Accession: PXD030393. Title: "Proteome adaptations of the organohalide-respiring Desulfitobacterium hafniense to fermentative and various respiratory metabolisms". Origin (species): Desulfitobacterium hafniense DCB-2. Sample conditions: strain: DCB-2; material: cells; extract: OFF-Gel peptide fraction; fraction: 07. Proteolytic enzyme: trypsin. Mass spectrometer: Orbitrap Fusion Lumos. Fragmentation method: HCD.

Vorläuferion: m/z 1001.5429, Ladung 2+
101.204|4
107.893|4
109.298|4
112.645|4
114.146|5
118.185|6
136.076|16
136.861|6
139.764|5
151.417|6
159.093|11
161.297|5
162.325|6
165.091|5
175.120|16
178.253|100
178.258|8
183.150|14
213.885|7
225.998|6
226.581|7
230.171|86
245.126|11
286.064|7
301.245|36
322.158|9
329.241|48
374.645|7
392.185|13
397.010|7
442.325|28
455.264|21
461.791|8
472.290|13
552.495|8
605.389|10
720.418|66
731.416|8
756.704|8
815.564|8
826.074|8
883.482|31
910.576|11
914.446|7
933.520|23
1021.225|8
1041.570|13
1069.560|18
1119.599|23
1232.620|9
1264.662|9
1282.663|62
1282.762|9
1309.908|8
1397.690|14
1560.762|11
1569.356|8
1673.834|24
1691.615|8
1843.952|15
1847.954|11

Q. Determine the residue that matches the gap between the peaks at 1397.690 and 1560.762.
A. A residue mass of 163.063, that of tyrosine (Y), matches the observed gap of 163.072.

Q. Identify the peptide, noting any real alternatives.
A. {"[+229.1629]-VLYDYWYAGGLPISR": 0.99}

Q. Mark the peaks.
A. 136.076 is Imm-Y; 159.093 is Imm-W; 175.120 is y1; 230.171 is cleaved tag; 245.126 is y2-NH3; 301.245 is a1; 329.241 is b1; 392.185 is internal-LYD; 442.325 is b2; 455.264 is y4-NH3; 472.290 is y4; 605.389 is b3; 720.418 is b4; 883.482 is b5; 933.520 is y9; 1041.570 is a6; 1069.560 is b6; 1119.599 is y10; 1232.620 is b7; 1264.662 is y11-H2O; 1282.663 is y11; 1397.690 is y12; 1560.762 is y13; 1673.834 is y14

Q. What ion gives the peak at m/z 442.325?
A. The peak at m/z 442.325 comes from b2, that is, the first 2 residues (VL), charge 1+.